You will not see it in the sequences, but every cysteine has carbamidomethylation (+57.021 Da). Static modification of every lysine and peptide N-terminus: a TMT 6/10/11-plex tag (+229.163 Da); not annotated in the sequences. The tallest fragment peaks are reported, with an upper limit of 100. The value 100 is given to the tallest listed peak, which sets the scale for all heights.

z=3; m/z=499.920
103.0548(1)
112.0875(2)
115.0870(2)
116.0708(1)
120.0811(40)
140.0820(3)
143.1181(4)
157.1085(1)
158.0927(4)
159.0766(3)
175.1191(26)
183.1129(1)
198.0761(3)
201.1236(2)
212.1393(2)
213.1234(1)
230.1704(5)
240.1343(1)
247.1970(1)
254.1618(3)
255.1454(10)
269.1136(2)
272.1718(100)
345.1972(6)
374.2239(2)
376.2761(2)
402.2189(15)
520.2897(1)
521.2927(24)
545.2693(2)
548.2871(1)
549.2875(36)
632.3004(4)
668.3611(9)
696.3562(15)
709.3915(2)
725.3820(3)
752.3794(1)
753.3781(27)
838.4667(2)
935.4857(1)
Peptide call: DGFFGLSASDPR
Estimated confidence: 90%
PTMs: only the fixed ones; Monoisotopic mass: 1496.7462 Da; Share of listed intensity explained: 91%; Bond coverage: 9 of 11; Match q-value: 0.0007; Source protein: Laminin subunit beta-2 (Lamb2, Q61292); Protein positions: 457-468; Measured neutral mass: 1496.738 Da; Order not shown by the fragments: A8-D10
Identified fragments:
m/z 112.0875: imm R-NH3
m/z 120.0811: imm F
m/z 157.1085: y1-H2O
m/z 158.0927: y1-NH3
m/z 159.0766: SA internal
m/z 175.1191: y1
m/z 183.1129: LS-H2O internal
m/z 201.1236: LS internal
m/z 230.1704: intact tag
m/z 254.1618: y2-H2O
m/z 255.1454: y2-NH3
m/z 272.1718: y2
m/z 345.1972: b1
m/z 374.2239: a2
m/z 402.2189: b2
m/z 521.2927: a3
m/z 545.2693: y5
m/z 549.2875: b3
m/z 632.3004: y6
m/z 668.3611: a4
m/z 696.3562: b4
m/z 725.3820: a5
m/z 753.3781: b5
m/z 935.4857: b7-H2O

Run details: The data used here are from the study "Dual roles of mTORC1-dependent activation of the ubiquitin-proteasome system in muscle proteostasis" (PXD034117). Sample from Mus musculus. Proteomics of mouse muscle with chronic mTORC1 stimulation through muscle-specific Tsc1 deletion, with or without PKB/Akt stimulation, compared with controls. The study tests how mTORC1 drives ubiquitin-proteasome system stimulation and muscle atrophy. Sample conditions: material: skeletal muscle. Proteolysis: trypsin. The experiment used Q Exactive HF as its mass spectrometer.